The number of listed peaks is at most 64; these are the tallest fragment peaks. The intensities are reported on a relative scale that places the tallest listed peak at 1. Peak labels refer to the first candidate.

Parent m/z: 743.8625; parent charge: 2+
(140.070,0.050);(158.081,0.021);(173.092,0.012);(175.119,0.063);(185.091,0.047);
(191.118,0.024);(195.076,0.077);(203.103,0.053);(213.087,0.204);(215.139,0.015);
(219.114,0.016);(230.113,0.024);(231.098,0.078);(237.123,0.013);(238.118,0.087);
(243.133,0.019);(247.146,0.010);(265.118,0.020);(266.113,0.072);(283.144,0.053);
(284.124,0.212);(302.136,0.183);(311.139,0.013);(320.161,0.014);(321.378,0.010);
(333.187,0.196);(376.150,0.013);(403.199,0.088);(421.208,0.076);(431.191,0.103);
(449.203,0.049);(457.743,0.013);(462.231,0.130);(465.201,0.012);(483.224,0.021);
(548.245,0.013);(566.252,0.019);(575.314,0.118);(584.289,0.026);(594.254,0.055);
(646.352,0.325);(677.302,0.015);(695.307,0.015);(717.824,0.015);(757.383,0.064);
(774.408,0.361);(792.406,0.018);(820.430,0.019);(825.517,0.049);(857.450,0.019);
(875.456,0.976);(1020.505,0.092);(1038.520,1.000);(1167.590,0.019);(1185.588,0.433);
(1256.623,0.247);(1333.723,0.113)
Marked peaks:
- y_1 +R, 175.119
- y_3 +GT, 333.187
- y_4 +E, 462.231
- y_5 +L, 575.314
- y_6 +A, 646.352
- y_7 +Q, 774.408
- y_8 +T, 875.456
- y_9 +Y, 1038.520
- y_10 +F, 1185.588
- y_11 +A, 1256.623
- b_2 +ET, 231.098
- b_3 +A, 302.136
- b_4 +F, 449.203
- y_7-NH3, 757.383
- y_8-H2O, 857.450
- y_9-H2O, 1020.505
- y_10-H2O++, 584.289
- b_2-H2O, 213.087
- b_3-H2O, 284.124
- b_4-H2O, 431.191
- b_5-H2O, 594.254
- b_6-H2O, 695.307
- a_2, 203.103
- a_4, 421.208
- internal TA, 173.092
- internal AF-CO, 191.118
- internal LE-CO, 215.139
- internal AF, 219.114
- internal TQ, 230.113
- internal YT-CO, 237.123
- internal LE, 243.133
- internal YT, 265.118
- internal FY-CO, 283.144
- internal FY, 311.139
- internal TAF, 320.161
- internal TAFY, 483.224
Match: ETAFYTQALEGTR (0.99)
Mods: none; Molecular formula: C65H99N17O23; Explained intensity: 87%; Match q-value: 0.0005; Precursor neutral mass: 1485.710 Da; Stretches of unproven order: E1-T2, G11-T12

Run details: In terms of species, the sample is from Arabidopsis thaliana. Cleaved with trypsin.